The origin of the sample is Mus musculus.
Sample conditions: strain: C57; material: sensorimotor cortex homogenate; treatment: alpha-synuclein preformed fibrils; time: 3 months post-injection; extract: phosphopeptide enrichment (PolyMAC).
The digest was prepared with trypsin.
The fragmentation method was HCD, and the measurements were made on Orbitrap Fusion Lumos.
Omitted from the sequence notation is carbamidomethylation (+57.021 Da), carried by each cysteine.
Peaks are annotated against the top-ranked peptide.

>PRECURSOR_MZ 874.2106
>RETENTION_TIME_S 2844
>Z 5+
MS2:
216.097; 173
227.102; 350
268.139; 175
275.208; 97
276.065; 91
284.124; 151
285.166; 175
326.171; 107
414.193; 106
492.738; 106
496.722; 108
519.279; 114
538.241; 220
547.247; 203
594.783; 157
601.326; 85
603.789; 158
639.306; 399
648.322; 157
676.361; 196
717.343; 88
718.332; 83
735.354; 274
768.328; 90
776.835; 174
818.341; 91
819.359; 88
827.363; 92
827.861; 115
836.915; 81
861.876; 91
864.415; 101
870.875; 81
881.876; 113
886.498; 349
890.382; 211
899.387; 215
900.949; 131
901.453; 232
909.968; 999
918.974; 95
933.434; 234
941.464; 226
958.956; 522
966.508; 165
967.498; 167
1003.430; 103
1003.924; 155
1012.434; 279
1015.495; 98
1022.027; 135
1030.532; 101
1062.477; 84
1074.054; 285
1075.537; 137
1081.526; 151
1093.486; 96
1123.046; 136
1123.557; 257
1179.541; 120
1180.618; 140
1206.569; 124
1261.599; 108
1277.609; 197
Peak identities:
int SQ 216.097
int PE 227.102
b2-NH3 268.139
y2 275.208
int CD 276.065
int GPE 284.124
b2 285.166
int PEV 326.171
int PCR 414.193
b8^2+ 496.722
b4 519.279
b9-H2O^2+ 538.241
b9^2+ 547.247
b10-H2O^2+ 594.783
y5-H2O 601.326
b10^2+ 603.789
b11^2+ 639.306
b5 648.322
y6 676.361
b6-H2O 717.343
b6-NH3 718.332
b6 735.354
b13-NH3^2+ 768.328
b13^2+ 776.835
b14^2+ 827.363
b14^2+ isotope 827.861
b15-H2O^2+ 861.876
b15^2+ 870.875
y8 886.498
b16-H2O^2+ 890.382
b16^2+ 899.387
y16-H3PO4^2+ 909.968
y16^2+ 958.956
y17-H3PO4^2+ 966.508
b18-H2O^2+ 1003.430
b18-NH3^2+ 1003.924
b18^2+ 1012.434
y17^2+ 1015.495
y18-H3PO4^2+ 1030.532
y19-H3PO4^2+ 1074.054
b9 1093.486
y19^2+ 1123.046
y19^2+ isotope 1123.557
b10 1206.569
b11 1277.609
Matches:
1) QRPHESPCTLACDTSGPEVSQIPCRPQPQS[Phospho]PLGSQEKK [95%]
Mods: phosphorylation on S30
Chemical formula: C177H289N56O65PS3
Calculated mass: 4365.9930 Da
Error: +5.4 ppm
Backbone bonds with an ion: 19 of 37
Source protein: BTB/POZ domain-containing protein 8 (Btbd8, D3YUB6)
Location: 964-1001